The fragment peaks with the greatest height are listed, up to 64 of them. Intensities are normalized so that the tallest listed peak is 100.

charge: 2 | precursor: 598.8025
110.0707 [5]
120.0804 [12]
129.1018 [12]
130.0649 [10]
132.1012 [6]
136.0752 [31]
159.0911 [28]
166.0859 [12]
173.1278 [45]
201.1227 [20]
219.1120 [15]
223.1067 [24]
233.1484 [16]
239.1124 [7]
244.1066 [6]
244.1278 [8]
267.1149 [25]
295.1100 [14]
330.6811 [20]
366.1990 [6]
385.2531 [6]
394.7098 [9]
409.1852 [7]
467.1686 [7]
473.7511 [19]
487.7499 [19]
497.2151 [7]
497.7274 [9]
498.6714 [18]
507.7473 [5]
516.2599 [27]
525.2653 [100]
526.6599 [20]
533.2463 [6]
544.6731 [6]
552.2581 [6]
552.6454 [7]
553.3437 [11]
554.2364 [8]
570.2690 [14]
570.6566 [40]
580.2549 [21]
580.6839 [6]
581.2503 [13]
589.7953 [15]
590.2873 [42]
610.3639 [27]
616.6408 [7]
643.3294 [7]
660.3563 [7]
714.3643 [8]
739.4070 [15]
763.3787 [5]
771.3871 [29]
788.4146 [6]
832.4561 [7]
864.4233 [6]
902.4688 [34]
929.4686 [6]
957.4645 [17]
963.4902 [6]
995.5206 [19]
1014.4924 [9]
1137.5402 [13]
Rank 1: RRAFEAGWGF, almost certain, 99%
Calculated mass: 1195.5887 Da
Share of listed intensity explained: 31%
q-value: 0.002
Source protein: Dihydropyrimidine dehydrogenase [NADP(+)] (DPYD, Q12882)
Taxon: Homo sapiens
Neutral mass: 1195.590 Da
Order taken from the database: R1-E5
Interpreted peaks: 120.08 is Imm-F, 159.09 is Imm-W, 166.09 is y1, 223.11 is y2, 330.68 is b5(2+), 366.20 is b6(2+), 394.71 is b7(2+), 409.19 is y3, 487.75 is b8(2+), 507.75 is b9-NH3(2+), 516.26 is b9(2+), 589.80 is prec-H2O(2+), 590.29 is prec-NH3(2+), 643.33 is b5-NH3, 660.36 is b5, 714.36 is b6-NH3, 771.39 is b7-NH3, 788.41 is b7, 957.46 is b8-NH3, 1014.49 is b9-NH3

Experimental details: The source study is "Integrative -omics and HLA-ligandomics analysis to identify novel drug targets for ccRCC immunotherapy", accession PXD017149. Sample organism: Homo sapiens. Experimental condition: material: tumor tissue; clinical group: clear cell renal cell carcinoma; extract: HLA class I peptides (W6/32 immunoprecipitation). Note that the peptides were measured with no protease digestion. Instrument: LTQ Orbitrap, HCD.